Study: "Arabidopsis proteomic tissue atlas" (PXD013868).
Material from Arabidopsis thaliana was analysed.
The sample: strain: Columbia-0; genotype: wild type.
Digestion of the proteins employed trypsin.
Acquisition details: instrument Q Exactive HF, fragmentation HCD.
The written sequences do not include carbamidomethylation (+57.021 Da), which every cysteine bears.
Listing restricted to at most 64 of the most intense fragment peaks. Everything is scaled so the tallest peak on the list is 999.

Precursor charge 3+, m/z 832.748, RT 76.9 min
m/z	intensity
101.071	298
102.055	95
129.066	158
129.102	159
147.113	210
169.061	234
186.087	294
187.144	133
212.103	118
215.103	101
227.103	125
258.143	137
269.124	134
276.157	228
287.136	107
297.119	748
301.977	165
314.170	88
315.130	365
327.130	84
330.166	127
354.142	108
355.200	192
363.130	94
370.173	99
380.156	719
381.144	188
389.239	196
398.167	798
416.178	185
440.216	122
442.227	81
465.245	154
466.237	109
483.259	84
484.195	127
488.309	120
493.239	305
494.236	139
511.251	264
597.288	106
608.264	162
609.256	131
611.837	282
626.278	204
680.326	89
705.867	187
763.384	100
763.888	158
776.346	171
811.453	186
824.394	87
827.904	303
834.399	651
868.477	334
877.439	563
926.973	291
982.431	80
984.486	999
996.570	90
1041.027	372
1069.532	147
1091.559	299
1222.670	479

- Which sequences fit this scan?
  EGQTLDVVEDGMPEKGPPEVLEK (0.99)

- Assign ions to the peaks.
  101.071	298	immonium Q
102.055	95	a1
129.066	158	unknown
129.102	159	y1-H2O
147.113	210	y1
169.061	234	b2-H2O
186.087	294	int(GQ)
187.144	133	unknown
212.103	118	unknown
215.103	101	int(DV)
227.103	125	int(PE)
258.143	137	y2-H2O
269.124	134	unknown
276.157	228	y2
287.136	107	a3
297.119	748	b3-H2O
301.977	165	unknown
314.170	88	int(DVV)
315.130	365	b3
327.130	84	unknown
330.166	127	int(TLD)
354.142	108	unknown
355.200	192	int(PEK)
363.130	94	unknown
370.173	99	unknown
380.156	719	unknown
381.144	188	unknown
389.239	196	y3
398.167	798	b4-H2O
416.178	185	b4
440.216	122	unknown
442.227	81	unknown
465.245	154	unknown
466.237	109	unknown
483.259	84	unknown
484.195	127	unknown
488.309	120	y4
493.239	305	unknown
494.236	139	unknown
511.251	264	b5-H2O
597.288	106	unknown
608.264	162	unknown
609.256	131	unknown
611.837	282	y11++
626.278	204	b6-H2O
680.326	89	unknown
705.867	187	y13++
763.384	100	y14++
763.888	158	y14++ 13C
776.346	171	unknown
811.453	186	y7
824.394	87	unknown
827.904	303	y15++
834.399	651	unknown
868.477	334	y8
877.439	563	y16++
926.973	291	y17++
982.431	80	unknown
984.486	999	y18++
996.570	90	y9
1041.027	372	y19++
1069.532	147	unknown
1091.559	299	y20++
1222.670	479	y11

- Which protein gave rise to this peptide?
  Probable LRR receptor-like serine/threonine-protein kinase RKF3 (RKF3, P93050), residues 509 to 531; the same sequence is also encoded elsewhere (other genes: 1).

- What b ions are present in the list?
  b3 and b4.

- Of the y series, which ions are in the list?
  y1, y2, y3, y4, y7, y8, y9, y11, y13, y14, y15, y16, y17, y18, y19 and y20.

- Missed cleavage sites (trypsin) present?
  Missed cleavages: 1; C-terminal to K15.